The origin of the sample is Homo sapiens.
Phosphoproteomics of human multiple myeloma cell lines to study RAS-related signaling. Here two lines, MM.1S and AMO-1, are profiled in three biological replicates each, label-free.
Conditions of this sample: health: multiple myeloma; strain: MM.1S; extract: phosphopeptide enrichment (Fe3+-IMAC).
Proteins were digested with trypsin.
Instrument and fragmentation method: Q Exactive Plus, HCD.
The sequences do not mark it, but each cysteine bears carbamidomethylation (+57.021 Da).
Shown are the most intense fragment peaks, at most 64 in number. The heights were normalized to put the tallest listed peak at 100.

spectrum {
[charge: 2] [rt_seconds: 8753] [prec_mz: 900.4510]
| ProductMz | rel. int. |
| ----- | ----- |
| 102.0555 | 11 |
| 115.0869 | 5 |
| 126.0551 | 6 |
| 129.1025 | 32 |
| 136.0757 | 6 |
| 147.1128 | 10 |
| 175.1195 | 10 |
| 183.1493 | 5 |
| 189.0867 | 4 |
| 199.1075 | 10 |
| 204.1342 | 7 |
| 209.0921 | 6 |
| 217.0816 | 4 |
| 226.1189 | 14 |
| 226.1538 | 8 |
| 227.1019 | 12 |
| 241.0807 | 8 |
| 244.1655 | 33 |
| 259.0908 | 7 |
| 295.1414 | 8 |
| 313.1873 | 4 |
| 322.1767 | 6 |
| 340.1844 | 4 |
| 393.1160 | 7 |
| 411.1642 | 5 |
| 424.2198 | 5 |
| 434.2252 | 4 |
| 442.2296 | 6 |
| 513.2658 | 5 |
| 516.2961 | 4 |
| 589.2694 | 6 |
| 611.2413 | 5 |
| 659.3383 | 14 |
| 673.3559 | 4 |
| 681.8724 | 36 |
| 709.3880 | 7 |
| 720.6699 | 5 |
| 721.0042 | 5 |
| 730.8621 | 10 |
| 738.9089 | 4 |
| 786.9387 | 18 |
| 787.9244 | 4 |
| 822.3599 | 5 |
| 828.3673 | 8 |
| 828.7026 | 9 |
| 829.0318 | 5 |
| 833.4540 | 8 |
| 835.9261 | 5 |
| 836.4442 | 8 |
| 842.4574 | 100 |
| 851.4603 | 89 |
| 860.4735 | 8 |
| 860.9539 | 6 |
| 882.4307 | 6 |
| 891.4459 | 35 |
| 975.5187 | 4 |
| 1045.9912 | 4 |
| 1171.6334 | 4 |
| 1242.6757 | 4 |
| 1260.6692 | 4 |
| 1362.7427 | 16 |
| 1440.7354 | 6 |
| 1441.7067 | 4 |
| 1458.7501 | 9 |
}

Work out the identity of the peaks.
851.46 -> p-H3PO4++, 681.87 -> y_13-H3PO4++, 891.45 -> p-H2O++, 244.17 -> y_2, 129.10 -> y_1-H2O, 786.94 -> y_15-H3PO4++, 1362.74 -> y_13-H3PO4, 227.10 -> b_2, 102.06 -> a_1, 730.86 -> y_13++, 147.11 -> y_1, 199.11 -> a_2, 1458.75 -> b_14-H3PO4, 226.15 -> y_2-H2O, 709.39 -> y_7-H3PO4, 442.23 -> y_4-H3PO4, 209.09 -> b_2-H2O, 322.18 -> b_3-H2O, 513.27 -> y_5-H3PO4, 835.93 -> y_15++, 411.16 -> y_3, 611.24 -> y_5, 1171.63 -> b_11-H2O, 313.19 -> y_3-H3PO4, 340.18 -> b_3, 975.52 -> b_9-H2O, 1242.68 -> b_12-H2O

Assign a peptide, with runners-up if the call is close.
1. EPLPGLTREPVAES[+79.9663]PK (secure)

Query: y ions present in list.
y1, y2, y3, y5, y13 and y15.

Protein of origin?
Leukocyte receptor cluster member 8 (LENG8, Q96PV6), residues 338 to 353.

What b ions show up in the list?
b2 and b3.